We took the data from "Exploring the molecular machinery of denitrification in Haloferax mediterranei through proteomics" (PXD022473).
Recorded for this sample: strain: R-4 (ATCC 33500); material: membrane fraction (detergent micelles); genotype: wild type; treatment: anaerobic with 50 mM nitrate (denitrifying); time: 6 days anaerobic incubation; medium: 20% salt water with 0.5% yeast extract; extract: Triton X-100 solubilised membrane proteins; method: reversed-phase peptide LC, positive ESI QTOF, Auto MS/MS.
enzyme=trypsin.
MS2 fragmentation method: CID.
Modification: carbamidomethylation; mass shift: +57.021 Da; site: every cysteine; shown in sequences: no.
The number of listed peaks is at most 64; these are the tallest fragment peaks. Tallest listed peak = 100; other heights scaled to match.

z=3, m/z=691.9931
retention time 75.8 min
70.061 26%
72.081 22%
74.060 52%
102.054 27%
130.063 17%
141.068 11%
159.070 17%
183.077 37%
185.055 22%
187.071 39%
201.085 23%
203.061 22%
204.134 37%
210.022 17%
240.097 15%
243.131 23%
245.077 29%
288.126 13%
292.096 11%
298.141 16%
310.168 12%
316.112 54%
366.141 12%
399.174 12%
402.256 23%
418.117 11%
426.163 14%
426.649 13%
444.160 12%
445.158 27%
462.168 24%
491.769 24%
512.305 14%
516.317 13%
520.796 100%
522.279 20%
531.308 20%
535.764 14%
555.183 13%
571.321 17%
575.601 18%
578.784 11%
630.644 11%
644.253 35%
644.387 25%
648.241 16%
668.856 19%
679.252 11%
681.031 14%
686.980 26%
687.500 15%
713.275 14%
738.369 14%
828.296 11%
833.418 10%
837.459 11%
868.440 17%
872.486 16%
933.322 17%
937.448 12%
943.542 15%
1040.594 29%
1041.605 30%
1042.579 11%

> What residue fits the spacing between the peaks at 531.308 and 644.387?
The spacing of 113.079 matches leucine or isoleucine (L/I), whose residue mass is 113.084.

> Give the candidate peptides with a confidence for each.
1) (+42.01)-SADEQASDSTPAEVIEVVGK [0.90]

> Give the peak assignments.
72.081 is imm V | 74.060 is y1++ | 102.054 is a1 | 183.077 is b2-H2O | 187.071 is internal AD | 201.085 is b2 | 204.134 is y2 | 243.131 is internal IE | 245.077 is internal DE | 298.141 is internal PAE | 316.112 is b3 | 445.158 is b4 | 520.796 is y10++ | 531.308 is y5 | 571.321 is y11++ | 644.253 is b6 | 644.387 is y6 | 713.275 is b7-H2O | 828.296 is b8-H2O | 933.322 is b9 | 937.448 is y18++ | 943.542 is y9 | 1040.594 is y10 | 1041.605 is y10 M+1

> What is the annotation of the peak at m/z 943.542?
That peak, m/z 943.542, is y9: the last 9 residues (AEVIEVVGK), charge 1+.